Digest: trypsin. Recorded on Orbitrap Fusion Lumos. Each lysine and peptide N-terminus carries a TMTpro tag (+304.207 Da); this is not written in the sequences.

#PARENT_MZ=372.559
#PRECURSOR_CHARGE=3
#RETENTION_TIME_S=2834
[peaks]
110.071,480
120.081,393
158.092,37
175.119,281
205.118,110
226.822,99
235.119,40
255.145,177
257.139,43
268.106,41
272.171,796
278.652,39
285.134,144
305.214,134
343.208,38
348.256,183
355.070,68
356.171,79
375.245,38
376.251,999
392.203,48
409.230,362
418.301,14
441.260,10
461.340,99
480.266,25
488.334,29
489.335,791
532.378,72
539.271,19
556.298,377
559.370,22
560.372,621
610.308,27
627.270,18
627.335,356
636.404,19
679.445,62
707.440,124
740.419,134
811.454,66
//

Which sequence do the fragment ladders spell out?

Since the precursor at m/z 372.559 has charge 3+, its neutral mass is 1114.655 Da.

For the y series, read from the C-terminus and start from water plus a proton (19.018):
y1 175.119: +156.101 = R
y2 272.171: +97.052 = P
y3 409.230: +137.059 = H
y4 556.298: +147.068 = F
y5 627.335: +71.037 = A
y6 740.419: +113.084 = L/I
End of the y ladder to MH+: 375.24 = A with the terminal +304.21

b ladder (N-terminus first), start = proton (1.007):
b1 376.251: +375.244 = A with the terminal +304.21
b2 489.335: +113.084 = L/I
b3 560.372: +71.037 = A
b4 707.440: +147.068 = F
Step from the last b ion to MH+ less water: 390.21 = a gap, left open

The matching sequence is ALAFHPR, which has a calculated mass of 1114.657 Da. Caveat: nothing in these steps tells L from I.

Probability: 99%
Fragment annotation: imm H (110.07), imm F (120.08), y1-NH3 (158.09), y1 (175.12), y3 2+ (205.12), internal HP (235.12), y2-NH3 (255.15), internal FH-CO (257.14), y2 (272.17), y4 2+ (278.65), internal FH (285.13), cleaved tag (305.21), a1 (348.26), internal AFH (356.17), b1 (376.25), y3-NH3 (392.20), y3 (409.23), a2 (461.34), b2 (489.34), a3 (532.38), y4-NH3 (539.27), y4 (556.30), b3 (560.37), y5-NH3 (610.31), y5 (627.34), a4 (679.45), b4 (707.44), y6 (740.42)